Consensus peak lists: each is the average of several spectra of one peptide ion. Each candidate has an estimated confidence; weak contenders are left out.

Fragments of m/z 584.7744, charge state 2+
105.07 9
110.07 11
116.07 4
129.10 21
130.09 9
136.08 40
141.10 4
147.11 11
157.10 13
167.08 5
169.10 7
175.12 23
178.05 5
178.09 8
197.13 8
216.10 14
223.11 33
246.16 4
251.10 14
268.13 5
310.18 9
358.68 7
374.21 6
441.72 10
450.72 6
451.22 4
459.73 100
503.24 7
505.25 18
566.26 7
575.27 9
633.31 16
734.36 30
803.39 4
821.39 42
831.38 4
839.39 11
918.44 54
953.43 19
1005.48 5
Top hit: YSPSTQMQAR [high]
Molecular formula: C48H77N15O17S | Theoretical neutral mass: 1167.5343 Da
Fragment annotation:
105.07 9 n/a
110.07 11 n/a
116.07 4 n/a
129.10 21 n/a
130.09 9 n/a
136.08 40 imm(Y)
141.10 4 n/a
147.11 11 n/a
157.10 13 n/a
167.08 5 n/a
169.10 7 n/a
175.12 23 y1
178.05 5 n/a
178.09 8 n/a
197.13 8 n/a
216.10 14 n/a
223.11 33 a2
246.16 4 y2
251.10 14 b2
268.13 5 n/a
310.18 9 n/a
358.68 7 y6-18^2
374.21 6 y3
441.72 10 n/a
450.72 6 y8-18^2
451.22 4 y8-17^2
459.73 100 y8^2
503.24 7 y9^2
505.25 18 y4
566.26 7 n/a
575.27 9 n/a
633.31 16 y5
734.36 30 y6
803.39 4 y7-18
821.39 42 y7
831.38 4 n/a
839.39 11 n/a
918.44 54 y8
953.43 19 n/a
1005.48 5 y9

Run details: The biological source of the sample is Escherichia coli. These are HCD spectra.